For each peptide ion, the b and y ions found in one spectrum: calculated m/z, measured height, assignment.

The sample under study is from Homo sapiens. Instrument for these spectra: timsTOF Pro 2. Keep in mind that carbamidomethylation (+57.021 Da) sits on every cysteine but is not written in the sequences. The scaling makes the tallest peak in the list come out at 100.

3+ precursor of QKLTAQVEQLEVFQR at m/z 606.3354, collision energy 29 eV
- 370.245  10 <b3>
- 449.753  100 <b8 2+>
- 450.246  10 <y3>
- 549.314  52 <y4>
- 670.388  11 <b6>
- 678.357  60 <y5>
- 769.457  13 <b7>
- 791.441  10 <y6>
- 919.500  28 <y7>
- 1026.558  25 <b9>
- 1048.542  59 <y8>

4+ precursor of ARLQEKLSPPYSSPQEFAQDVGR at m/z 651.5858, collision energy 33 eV
- 232.140  63 <y2>
- 287.651  72 <y5 2+>
- 331.209  69 <y3>
- 446.236  53 <y4>
- 469.288  56 <b4>
- 512.301  84 <b9 2+>
- 560.827  44 <b10 2+>
- 573.781  16 <y10 2+>
- 574.294  72 <y5>
- 598.331  31 <b5>
- 642.359  59 <b11 2+>
- 645.331  100 <y6>
- 685.875  13 <b12 2+>
- 726.426  45 <b6>
- 729.391  43 <b13 2+>
- 792.400  52 <y7>
- 839.510  15 <b7>
- 906.468  49 <b16 2+>
- 921.442  15 <y8>
- 926.542  64 <b8>
- 980.002  72 <b17 2+>
- 1023.595  52 <b9>
- 1049.501  43 <y9>
- 1079.550  53 <b19 2+>
- 1146.554  13 <y10>
- 1320.618  29 <y12>
- 1370.743  19 <b12>
- 1457.775  40 <b13>

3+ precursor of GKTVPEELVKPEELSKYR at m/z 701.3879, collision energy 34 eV
- 242.150  25 <b5 2+>
- 287.171  37 <b3>
- 371.193  38 <b7 2+>
- 386.240  75 <b4>
- 466.277  9 <y3>
- 511.269  21 <y8 2+>
- 575.317  74 <y9 2+>
- 589.843  20 <b11 2+>
- 624.851  38 <y10 2+>
- 666.393  39 <y5>
- 741.378  39 <b7>
- 745.914  36 <y12 2+>
- 795.436  18 <y6>
- 858.962  64 <y14 2+>
- 908.496  22 <y15 2+>
- 924.479  46 <y7>
- 959.020  100 <y16 2+>
- 1021.531  81 <y8>
- 1081.625  20 <b10>
- 1149.626  9 <y9>
- 1248.695  24 <y10>

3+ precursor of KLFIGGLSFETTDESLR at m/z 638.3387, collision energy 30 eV
- 242.186  10 <b2>
- 310.156  26 <y5 2+>
- 360.680  21 <y6 2+>
- 375.235  35 <y3>
- 389.255  25 <b3>
- 408.753  22 <b8 2+>
- 411.204  32 <y7 2+>
- 502.339  41 <b4>
- 504.278  32 <y4>
- 559.360  20 <b5>
- 597.332  9 <b11 2+>
- 616.382  35 <b6>
- 619.305  100 <y5>
- 705.369  21 <b13 2+>
- 720.352  55 <y6>
- 729.466  39 <b7>
- 816.498  25 <b8>
- 821.400  66 <y7>
- 950.443  63 <y8>
- 963.566  26 <b9>
- 1092.609  18 <b10>
- 1097.511  10 <y9>
- 1184.543  4 <y10>
- 1193.656  16 <b11>

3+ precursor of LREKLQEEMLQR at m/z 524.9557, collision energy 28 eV
- 264.169  3 <b4 2+>
- 270.192  14 <b2>
- 303.178  27 <y2>
- 320.711  20 <b5 2+>
- 384.740  5 <b6 2+>
- 399.235  26 <b3>
- 416.262  56 <y3>
- 449.261  14 <b7 2+>
- 467.227  3 <y7 2+>
- 513.783  13 <b8 2+>
- 523.769  6 <y8 2+>
- 527.330  52 <b4>
- 547.302  87 <y4>
- 579.303  15 <b9 2+>
- 635.845  3 <b10 2+>
- 640.414  18 <b5>
- 676.345  100 <y5>
- 768.473  18 <b6>
- 805.387  88 <y6>
- 897.515  9 <b7>
- 933.446  12 <y7>
- 1026.558  5 <b8>
- 1157.598  7 <b9>
- 1270.682  3 <b10>

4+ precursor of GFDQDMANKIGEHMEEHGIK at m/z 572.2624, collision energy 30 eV
- 320.124  22 <b3>
- 454.277  46 <y4>
- 583.767  84 <y10 2+>
- 589.269  86 <b11 2+>
- 712.362  100 <y6>
- 796.896  46 <y14 2+>
- 843.403  62 <y7>
- 1166.526  32 <y10>

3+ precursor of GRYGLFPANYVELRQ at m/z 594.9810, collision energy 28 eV
- 377.193  10 <b3>
- 396.214  48 <b7 2+>
- 404.222  8 <y6 2+>
- 416.262  53 <y3>
- 431.732  48 <b8 2+>
- 434.215  18 <b4>
- 488.754  18 <b9 2+>
- 496.762  23 <y8 2+>
- 545.288  38 <y9 2+>
- 545.304  83 <y4>
- 547.299  28 <b5>
- 570.285  38 <b10 2+>
- 619.819  27 <b11 2+>
- 644.373  42 <y5>
- 694.367  100 <b6>
- 703.875  52 <y12 2+>
- 807.436  29 <y6>
- 818.933  22 <b14 2+>
- 862.457  43 <b8>
- 863.457  19 <y14 2+>
- 921.479  40 <y7>
- 976.500  43 <b9>
- 992.516  32 <y8>
- 1089.569  24 <y9>
- 1139.563  32 <b10>

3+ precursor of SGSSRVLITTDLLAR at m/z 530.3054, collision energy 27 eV
- 344.193  100 <b7 2+>
- 359.240  46 <y3>
- 451.259  72 <b9 2+>
- 472.324  60 <y4>
- 574.294  37 <b6>
- 587.351  24 <y5>
- 679.412  32 <y12 2+>
- 687.378  49 <b7>
- 688.399  85 <y6>
- 789.446  11 <y7>
- 800.462  35 <b8>
- 901.510  11 <b9>
- 902.531  11 <y8>
- 1117.585  9 <b11>